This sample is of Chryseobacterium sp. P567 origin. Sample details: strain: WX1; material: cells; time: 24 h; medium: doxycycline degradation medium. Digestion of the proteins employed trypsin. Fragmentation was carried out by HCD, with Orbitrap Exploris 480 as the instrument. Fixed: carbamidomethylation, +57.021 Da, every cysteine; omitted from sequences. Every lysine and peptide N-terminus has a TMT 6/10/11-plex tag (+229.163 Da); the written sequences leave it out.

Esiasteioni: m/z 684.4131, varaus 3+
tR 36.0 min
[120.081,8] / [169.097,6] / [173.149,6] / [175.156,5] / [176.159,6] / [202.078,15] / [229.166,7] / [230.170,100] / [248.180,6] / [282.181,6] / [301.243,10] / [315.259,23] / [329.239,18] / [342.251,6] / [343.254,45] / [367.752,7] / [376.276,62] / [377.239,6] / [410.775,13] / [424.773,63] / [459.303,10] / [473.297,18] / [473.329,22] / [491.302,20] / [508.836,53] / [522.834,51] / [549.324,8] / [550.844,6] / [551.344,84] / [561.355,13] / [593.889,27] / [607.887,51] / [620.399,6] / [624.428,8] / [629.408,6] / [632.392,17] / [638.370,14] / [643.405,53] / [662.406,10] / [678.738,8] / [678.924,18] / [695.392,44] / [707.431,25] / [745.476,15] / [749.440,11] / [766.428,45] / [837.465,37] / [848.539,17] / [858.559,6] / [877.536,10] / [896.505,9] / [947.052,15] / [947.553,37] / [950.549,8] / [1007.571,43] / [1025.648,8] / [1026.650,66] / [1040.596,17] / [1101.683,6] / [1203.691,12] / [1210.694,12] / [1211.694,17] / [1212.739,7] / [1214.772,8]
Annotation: imm F at 120.081, tag ion at 230.170, b2²⁺ at 367.752, y1 at 376.276, b1 at 377.239, b3²⁺ at 424.773, b4²⁺ at 473.297, y2 at 491.302, b5²⁺ at 522.834, b6²⁺ at 551.344, b7²⁺ at 607.887, y3 at 638.370, b8²⁺ at 643.405, precursor-NH3³⁺ at 678.738, b9²⁺ at 678.924, y4 at 695.392, b10²⁺ at 707.431, y5 at 766.428, y6 at 837.465, b3 at 848.539, y7 at 950.549, y8 at 1007.571, b5-H2O at 1026.650, b6 at 1101.683, y10 at 1203.691, b7 at 1214.772
Sequence: FKNPVGLAAGFDK (confidence 99%)
Molecular formula: C88[13C]12H158N19[15N]3O23
Mass error: -0.4 ppm
Cleavages seen: 12 of 12
Neutral mass: 2050.217 Da